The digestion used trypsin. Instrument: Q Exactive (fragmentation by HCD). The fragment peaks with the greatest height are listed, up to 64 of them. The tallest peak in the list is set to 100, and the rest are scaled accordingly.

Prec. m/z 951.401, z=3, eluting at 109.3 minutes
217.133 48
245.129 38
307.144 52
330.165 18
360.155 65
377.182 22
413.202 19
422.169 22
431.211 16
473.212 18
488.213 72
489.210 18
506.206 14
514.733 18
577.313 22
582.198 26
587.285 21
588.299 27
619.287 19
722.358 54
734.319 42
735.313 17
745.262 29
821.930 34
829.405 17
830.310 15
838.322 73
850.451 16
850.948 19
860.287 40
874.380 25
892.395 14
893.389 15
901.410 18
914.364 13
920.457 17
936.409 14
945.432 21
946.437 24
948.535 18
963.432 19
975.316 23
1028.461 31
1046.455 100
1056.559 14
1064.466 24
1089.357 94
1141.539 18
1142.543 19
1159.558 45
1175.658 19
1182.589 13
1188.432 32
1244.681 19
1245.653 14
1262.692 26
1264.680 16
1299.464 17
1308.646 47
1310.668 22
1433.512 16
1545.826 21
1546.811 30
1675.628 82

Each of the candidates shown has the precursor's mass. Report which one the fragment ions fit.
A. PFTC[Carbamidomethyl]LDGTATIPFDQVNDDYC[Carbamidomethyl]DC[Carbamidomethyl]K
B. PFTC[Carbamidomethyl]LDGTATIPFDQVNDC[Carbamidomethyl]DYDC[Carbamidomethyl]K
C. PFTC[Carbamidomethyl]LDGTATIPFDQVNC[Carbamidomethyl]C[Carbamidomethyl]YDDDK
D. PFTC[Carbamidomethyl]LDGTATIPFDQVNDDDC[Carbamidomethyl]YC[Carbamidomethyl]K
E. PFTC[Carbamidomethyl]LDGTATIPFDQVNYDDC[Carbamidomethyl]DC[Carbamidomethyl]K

Which one? A, PFTC[Carbamidomethyl]LDGTATIPFDQVNDDYC[Carbamidomethyl]DC[Carbamidomethyl]K.

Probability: 99%
Identified fragments:
mz,ion
307.144,y2
422.169,y3
582.198,y4
745.262,y5
860.287,y6
975.316,y7
1089.357,y8
1188.432,y9
1675.628,y13
838.322,y13 2+
245.129,b2
506.206,b4
619.287,b5
734.319,b6
892.395,b8
963.432,b9
1064.466,b10
1299.464,y10-NH3
874.380,b8-H2O
1046.455,b10-H2O
1159.558,b11-H2O
217.133,a2
360.155,int(PFD)
488.213,int(PFDQ)
587.285,int(PFDQV)